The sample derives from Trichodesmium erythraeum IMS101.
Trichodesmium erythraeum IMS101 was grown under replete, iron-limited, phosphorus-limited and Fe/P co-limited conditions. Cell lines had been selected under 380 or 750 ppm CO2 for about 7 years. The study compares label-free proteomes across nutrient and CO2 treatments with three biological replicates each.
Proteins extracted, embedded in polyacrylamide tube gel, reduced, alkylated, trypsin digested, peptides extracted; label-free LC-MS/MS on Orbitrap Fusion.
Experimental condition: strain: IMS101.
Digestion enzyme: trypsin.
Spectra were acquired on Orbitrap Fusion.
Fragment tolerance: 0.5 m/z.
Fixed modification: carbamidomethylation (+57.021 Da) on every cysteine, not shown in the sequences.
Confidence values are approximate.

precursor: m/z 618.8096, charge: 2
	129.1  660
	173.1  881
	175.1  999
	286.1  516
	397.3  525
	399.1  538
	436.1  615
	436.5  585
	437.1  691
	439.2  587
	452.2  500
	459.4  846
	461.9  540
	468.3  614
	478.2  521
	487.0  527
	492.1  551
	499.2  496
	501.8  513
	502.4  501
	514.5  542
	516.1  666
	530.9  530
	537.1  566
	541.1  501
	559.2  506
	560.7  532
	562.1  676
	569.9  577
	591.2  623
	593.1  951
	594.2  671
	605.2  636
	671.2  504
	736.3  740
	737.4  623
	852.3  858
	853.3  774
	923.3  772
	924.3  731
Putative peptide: EAIADYDQAIK (90%)
PTMs: none
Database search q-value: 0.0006
Protein match: 1-deoxy-D-xylulose 5-phosphate reductoisomerase (dxr, Q119E5)
Organism: Trichodesmium erythraeum
Neutral mass: 1235.605 Da
Peak labels:
| m/z | ion |
|---|---|
| 173.1 | a2 |
| 852.3 | y7 |
| 459.4 | y4 |
| 923.3 | y8 |
| 129.1 | y1-H2O |
| 737.4 | y6 |
| 286.1 | a3 |